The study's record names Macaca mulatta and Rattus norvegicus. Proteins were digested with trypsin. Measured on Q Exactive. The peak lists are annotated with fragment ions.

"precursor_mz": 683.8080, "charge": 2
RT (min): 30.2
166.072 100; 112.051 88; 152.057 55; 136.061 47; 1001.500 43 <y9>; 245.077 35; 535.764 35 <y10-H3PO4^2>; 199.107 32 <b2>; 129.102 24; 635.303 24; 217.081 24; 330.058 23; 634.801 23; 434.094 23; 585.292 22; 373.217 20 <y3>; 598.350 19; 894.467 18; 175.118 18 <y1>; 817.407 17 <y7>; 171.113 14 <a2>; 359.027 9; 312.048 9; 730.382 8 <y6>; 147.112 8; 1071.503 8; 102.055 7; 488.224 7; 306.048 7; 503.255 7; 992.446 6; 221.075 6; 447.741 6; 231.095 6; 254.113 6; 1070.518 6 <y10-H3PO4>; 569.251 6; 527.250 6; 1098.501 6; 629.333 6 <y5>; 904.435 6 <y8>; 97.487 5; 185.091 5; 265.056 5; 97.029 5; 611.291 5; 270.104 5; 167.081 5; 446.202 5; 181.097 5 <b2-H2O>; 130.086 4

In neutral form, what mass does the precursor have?
The calculation (m/z − 1.00728) × 2 returns 1365.601 Da.

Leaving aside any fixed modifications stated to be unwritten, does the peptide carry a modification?
Reportable modification: yes; phosphorylation on S3.

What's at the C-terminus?
Arginine, symbol R.

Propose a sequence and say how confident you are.
TPS(+79.97)PSSTQQPTR (prob. 90%)